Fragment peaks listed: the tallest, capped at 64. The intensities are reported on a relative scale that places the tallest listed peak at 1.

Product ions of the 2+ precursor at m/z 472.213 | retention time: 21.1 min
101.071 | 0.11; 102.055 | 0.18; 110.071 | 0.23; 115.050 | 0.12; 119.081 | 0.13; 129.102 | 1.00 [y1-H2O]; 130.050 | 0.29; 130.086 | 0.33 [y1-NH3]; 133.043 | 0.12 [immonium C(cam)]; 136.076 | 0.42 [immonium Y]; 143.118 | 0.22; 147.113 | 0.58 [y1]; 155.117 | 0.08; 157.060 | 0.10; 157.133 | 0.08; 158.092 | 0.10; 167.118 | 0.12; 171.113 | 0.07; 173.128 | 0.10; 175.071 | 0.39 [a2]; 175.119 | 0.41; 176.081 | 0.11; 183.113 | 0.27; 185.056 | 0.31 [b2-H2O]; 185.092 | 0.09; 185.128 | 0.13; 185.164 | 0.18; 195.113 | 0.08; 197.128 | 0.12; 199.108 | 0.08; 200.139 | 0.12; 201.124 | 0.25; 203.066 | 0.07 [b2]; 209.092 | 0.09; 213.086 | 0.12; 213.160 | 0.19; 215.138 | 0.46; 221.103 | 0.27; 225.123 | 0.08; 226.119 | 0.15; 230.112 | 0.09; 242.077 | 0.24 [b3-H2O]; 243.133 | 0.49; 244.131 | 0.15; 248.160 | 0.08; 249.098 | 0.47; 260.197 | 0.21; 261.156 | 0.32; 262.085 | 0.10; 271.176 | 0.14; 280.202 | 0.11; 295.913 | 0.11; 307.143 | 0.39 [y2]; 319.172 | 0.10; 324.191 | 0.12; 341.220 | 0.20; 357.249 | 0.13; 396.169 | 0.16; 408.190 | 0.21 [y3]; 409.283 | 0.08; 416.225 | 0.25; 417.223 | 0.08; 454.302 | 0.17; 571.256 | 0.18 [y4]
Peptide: DSGLYTC(+57.02)K
Match probability: 98%
Chemical formula: C39H62N10O15S | Monoisotopic mass: 942.4117 Da | Matched intensity: 33% | Cleavages seen: 5 of 7 | Precursor neutral mass: 942.411 Da

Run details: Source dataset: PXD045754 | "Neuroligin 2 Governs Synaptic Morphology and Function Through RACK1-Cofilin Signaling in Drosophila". Sample from Drosophila melanogaster. Recorded for this sample: extract: affinity pull-down. The digestion used trypsin. Acquisition: HCD on Q Exactive.